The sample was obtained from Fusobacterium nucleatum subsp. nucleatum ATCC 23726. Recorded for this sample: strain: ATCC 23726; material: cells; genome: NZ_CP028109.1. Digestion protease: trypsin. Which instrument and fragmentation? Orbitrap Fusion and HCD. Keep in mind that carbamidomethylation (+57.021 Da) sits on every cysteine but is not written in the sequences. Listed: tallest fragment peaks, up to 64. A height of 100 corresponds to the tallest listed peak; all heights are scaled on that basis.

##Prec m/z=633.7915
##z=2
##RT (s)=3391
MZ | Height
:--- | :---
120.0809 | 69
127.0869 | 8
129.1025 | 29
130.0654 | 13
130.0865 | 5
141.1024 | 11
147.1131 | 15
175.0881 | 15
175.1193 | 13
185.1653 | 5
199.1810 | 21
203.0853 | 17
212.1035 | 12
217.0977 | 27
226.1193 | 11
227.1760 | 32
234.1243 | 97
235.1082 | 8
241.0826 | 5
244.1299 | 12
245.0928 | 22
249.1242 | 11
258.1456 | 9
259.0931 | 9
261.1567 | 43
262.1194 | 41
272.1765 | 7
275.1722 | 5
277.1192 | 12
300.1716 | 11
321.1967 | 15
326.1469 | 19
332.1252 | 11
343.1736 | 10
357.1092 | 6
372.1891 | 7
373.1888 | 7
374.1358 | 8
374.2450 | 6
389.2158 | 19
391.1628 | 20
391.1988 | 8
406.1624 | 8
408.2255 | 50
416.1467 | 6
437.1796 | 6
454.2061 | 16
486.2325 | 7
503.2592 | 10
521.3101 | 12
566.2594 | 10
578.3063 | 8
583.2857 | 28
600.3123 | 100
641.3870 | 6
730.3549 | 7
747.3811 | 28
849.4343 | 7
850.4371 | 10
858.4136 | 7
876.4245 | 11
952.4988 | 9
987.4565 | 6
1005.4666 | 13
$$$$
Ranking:
- NFEEFPNNQK (very strong)
Mods: none | Chemical formula: C56H79N15O19 | Calculated mass: 1265.5677 Da | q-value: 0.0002 | Protein match: Metallo-beta-lactamase domain protein (HMPREF0397_1738, D5REV3) | Position in protein: 283-292 | Species: Fusobacterium nucleatum | Measured neutral mass: 1265.568 Da | Order taken from the database: N1-F2
Peak annotations: 600.31: y5; 234.12: a2; 120.08: imm. F; 262.12: b2; 129.10: y1-H2O; 583.29: y5-NH3; 747.38: y6; 245.09: b2-NH3; 391.16: b3; 326.15: PNN internal; 389.22: y3; 454.21: PNNQ internal; 147.11: y1; 1005.47: y8; 277.12: FE internal; 212.10: PN internal; 876.42: y7; 249.12: FE-CO internal; 503.26: y4; 258.15: y2-NH3; 259.09: EE internal; 374.14: b3-NH3; 406.16: FEE internal; 372.19: y3-NH3; 730.35: y6-NH3; 858.41: y7-H2O; 486.23: y4-NH3; 987.46: y8-H2O; 130.09: y1-NH3; 241.08: EE-H2O internal; 275.17: y2